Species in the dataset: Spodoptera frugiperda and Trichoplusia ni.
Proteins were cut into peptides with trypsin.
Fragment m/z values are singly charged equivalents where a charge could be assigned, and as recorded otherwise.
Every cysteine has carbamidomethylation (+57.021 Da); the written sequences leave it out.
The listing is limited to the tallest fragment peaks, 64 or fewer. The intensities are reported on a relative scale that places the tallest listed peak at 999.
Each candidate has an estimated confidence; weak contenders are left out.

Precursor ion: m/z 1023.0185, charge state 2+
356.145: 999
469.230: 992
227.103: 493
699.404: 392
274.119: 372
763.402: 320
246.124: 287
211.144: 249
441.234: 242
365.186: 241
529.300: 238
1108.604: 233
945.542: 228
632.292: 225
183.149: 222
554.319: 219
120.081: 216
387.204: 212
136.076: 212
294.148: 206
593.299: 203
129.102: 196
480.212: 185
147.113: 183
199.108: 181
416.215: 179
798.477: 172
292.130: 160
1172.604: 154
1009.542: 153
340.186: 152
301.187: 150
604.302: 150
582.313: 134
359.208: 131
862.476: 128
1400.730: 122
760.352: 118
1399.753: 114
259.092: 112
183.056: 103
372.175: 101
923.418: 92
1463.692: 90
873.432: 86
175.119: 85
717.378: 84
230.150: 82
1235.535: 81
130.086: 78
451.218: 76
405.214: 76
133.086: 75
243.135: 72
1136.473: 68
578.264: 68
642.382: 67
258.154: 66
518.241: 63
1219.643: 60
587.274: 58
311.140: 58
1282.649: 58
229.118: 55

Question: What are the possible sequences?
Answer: IPEELYQYFVGILDAM(ox)K (almost certain, 99%)

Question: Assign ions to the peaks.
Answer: {"imm(F)": 120.08, "y1-18": 129.10, "y1-17": 130.09, "imm(Y)": 136.08, "y1": 147.11, "a2": 183.15, "b2": 211.14, "y2-64": 230.15, "y2": 294.15, "y3-64": 301.19, "b3": 340.19, "int. PEE": 356.15, "y3": 365.19, "int. EEL": 372.18, "int. LYQ": 405.21, "y4-64": 416.22, "a4": 441.23, "b4-18": 451.22, "b4": 469.23, "y4": 480.21, "y5-64": 529.30, "a5": 554.32, "b5": 582.31, "y5": 593.30, "int. PEELY": 632.29, "y6-64": 642.38, "y7-64": 699.40, "int. PEELYQ": 760.35, "y7": 763.40, "y8-64": 798.48, "y8": 862.48, "b7": 873.43, "y9-64": 945.54, "y9": 1009.54, "y10-64": 1108.60, "y10": 1172.60}

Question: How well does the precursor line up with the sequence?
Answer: m/z (calc) = 1023.0186; error = -0.1 ppm.